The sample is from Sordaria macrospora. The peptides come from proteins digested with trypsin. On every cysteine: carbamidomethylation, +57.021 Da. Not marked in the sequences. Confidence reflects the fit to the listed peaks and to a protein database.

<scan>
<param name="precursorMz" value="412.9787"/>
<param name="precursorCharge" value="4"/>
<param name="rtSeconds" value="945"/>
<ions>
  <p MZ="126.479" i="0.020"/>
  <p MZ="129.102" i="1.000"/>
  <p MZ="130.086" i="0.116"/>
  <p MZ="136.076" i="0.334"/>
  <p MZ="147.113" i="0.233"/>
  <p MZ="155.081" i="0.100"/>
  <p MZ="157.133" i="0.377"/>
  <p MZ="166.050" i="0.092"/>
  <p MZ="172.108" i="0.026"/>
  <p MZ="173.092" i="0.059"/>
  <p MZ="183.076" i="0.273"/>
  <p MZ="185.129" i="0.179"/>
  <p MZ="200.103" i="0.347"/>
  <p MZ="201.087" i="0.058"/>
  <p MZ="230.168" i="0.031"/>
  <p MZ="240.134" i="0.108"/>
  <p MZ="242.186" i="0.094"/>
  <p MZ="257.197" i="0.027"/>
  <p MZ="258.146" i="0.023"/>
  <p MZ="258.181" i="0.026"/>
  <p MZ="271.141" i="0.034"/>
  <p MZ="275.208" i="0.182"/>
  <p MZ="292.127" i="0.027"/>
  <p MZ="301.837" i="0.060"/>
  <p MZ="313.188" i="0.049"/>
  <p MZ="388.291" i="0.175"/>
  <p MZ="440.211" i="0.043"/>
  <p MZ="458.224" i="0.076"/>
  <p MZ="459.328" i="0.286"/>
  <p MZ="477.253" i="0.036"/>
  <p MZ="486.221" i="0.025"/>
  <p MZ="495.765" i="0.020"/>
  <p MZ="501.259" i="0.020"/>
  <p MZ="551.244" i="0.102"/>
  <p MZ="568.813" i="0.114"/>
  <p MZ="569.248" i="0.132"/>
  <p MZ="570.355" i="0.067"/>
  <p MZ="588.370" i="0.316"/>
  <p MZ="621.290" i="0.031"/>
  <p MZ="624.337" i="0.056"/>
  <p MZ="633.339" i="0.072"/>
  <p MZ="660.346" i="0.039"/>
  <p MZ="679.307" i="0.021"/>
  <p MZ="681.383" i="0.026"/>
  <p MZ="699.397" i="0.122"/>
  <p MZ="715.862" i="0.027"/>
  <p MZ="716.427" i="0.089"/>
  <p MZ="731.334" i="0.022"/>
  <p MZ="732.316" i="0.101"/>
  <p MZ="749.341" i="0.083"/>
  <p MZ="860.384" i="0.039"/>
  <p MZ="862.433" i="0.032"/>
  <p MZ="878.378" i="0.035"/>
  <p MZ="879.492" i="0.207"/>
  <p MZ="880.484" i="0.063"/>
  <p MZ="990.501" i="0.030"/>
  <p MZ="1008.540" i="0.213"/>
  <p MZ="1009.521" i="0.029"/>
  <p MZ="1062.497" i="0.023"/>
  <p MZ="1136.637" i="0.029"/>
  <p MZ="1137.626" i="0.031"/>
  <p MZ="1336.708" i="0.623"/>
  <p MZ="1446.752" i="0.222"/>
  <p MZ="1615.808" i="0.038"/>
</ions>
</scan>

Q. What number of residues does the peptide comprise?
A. 14 residues long.

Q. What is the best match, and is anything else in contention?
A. LAQAEKEYQEALKK
Confidence in the match: secure, 99%

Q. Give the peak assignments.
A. 147.11 [y1] | 275.21 [y2] | 388.29 [y3] | 459.33 [y4] | 230.17 [y4++] | 588.37 [y5] | 716.43 [y6] | 879.49 [y7] | 1008.54 [y8] | 1136.64 [y9] | 568.81 [y9++] | 633.34 [y10++] | 1336.71 [y11] | 185.13 [b2] | 313.19 [b3] | 129.10 [y1-H2O] | 130.09 [y1-NH3] | 257.20 [y2-H2O] | 258.18 [y2-NH3] | 570.36 [y5-H2O] | 699.40 [y6-NH3] | 495.77 [y8-H2O++] | 660.35 [y11-NH3++] | 1446.75 [y12-H2O] | 624.34 [b6-NH3] | 157.13 [a2] | 172.11 [int AQ-CO] | 173.09 [int AE-CO] | 183.08 [int AE-H2O] | 200.10 [int AQ] | 201.09 [int AE] | 240.13 [int EK-H2O] | 242.19 [int LK] | 258.15 [int EK] | 271.14 [int AQA] | 292.13 [int YQ] | 458.22 [int AEKE] | 136.08 [imm Y]

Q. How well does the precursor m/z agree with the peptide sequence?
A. Referenced to the computed m/z of 412.9781, the error is +1.5 ppm.

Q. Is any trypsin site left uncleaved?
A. The count is 2, after K6 and K13.